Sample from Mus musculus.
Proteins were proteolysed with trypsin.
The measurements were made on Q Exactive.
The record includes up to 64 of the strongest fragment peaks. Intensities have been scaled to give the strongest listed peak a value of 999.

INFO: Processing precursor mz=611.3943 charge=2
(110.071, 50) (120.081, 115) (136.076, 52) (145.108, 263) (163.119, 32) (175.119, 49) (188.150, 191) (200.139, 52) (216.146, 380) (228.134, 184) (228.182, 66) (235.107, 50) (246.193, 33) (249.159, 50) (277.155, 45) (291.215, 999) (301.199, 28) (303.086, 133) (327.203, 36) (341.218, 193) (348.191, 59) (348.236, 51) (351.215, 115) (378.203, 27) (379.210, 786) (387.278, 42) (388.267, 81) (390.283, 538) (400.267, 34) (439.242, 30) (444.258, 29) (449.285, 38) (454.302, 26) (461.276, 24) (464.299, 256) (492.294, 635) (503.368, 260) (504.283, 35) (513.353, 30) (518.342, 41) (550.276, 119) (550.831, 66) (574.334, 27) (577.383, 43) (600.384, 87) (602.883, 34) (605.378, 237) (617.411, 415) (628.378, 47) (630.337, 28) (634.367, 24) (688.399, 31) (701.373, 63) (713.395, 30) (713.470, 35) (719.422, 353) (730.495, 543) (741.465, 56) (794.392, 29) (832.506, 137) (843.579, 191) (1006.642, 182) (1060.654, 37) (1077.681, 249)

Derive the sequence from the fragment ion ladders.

The neutral mass of the precursor (m/z 611.3943, 2+) is 1220.774 Da.

Reading the y ions from the C-terminus, with water plus a proton (19.018) as the start:
y1 291.215: +272.197 = K(+144.10)
y2 390.283: +99.068 = V
y3 503.368: +113.085 = L/I
y4 617.411: +114.043 = N
y5 730.495: +113.084 = L/I
y6 843.579: +113.084 = L/I
y7 1006.642: +163.063 = Y
From the last y ion to the whole peptide (MH+): 215.14 = A with the terminal +144.10

Reading from the N-terminal end, the b series starts at a proton (1.007):
b1 216.146: +215.139 = A with the terminal +144.10
b2 379.210: +163.064 = Y
b3 492.294: +113.084 = L/I
b4 605.378: +113.084 = L/I
b5 719.422: +114.044 = N
b6 832.506: +113.084 = L/I
Beyond the last b ion, up to the whole peptide (MH+, less water): 371.26 = a gap, perhaps K(+144.10) + V

With a calculated mass of 1220.774 Da, [iTRAQ4plex]-AYILNLVK[iTRAQ4plex] is the matched peptide. Telling L from I takes more than these masses.

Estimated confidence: 99%
Explained peaks: [(291.215, "y_1+ +K[iTRAQ4plex]"), (390.283, "y_2+ +V"), (503.368, "y_3+ +L"), (617.411, "y_4+ +N"), (730.495, "y_5+ +L"), (843.579, "y_6+ +I"), (1006.642, "y_7+ +Y"), (216.146, "b_1+ +[iTRAQ4plex]-A"), (379.210, "b_2+ +Y"), (492.294, "b_3+ +I"), (605.378, "b_4+ +L"), (719.422, "b_5+ +N"), (832.506, "b_6+ +L"), (600.384, "y_4-NH3+"), (713.470, "y_5-NH3+"), (188.150, "a_1+"), (351.215, "a_2+"), (464.299, "a_3+"), (577.383, "a_4+"), (602.883, "p-NH3++"), (200.139, "internal LN-CO"), (228.134, "internal LN"), (249.159, "internal YI-CO"), (277.155, "internal YI"), (327.203, "internal NLV"), (341.218, "internal ILN"), (454.302, "internal ILNL"), (504.283, "internal YILN"), (136.076, "immonium Y"), (145.108, "cleaved tag")]